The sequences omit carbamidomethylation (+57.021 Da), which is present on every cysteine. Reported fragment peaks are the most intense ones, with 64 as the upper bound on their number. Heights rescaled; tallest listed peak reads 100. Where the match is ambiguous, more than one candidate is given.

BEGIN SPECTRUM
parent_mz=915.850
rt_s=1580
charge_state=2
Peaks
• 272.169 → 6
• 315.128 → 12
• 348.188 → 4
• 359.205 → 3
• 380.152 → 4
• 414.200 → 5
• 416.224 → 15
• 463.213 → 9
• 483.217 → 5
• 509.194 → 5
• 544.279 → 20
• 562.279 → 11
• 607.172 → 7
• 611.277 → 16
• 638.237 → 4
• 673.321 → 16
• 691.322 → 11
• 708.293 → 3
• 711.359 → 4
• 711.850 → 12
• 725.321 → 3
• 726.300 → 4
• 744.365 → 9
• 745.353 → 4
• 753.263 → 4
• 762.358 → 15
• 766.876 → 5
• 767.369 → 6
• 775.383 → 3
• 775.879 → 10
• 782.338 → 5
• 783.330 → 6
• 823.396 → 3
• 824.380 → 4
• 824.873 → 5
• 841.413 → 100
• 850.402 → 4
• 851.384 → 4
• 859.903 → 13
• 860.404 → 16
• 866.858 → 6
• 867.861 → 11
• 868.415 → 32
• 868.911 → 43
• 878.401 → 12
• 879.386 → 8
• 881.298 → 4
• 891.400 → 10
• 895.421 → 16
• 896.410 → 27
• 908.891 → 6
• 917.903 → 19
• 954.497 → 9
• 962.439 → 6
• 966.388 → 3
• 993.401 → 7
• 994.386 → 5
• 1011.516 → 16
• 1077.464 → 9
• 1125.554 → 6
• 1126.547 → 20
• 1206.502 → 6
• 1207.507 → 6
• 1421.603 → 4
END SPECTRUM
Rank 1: EQS[Phospho]AEEDAEAEVDNSK - 99%
Modified residues: phosphorylation on S3
Formula: C68H108N19O38P
Explained intensity: 15%
Protein match: Histone-lysine N-methyltransferase 2C (KMT2C, Q8NEZ4)
Protein positions: 87-102
Neutral mass: 1829.685 Da
Identified fragments: [(348.188, "y3"), (463.213, "y4"), (562.279, "y5"), (607.172, "b5-H2O"), (691.322, "y6"), (762.358, "y7"), (866.858, "parent-H3PO4²⁺"), (891.400, "y8"), (962.439, "y9"), (1077.464, "y10"), (1206.502, "y11"), (1207.507, "y11 M+1")]

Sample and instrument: Sample: Homo sapiens. enzyme=trypsin. Spectrometer: autoflex.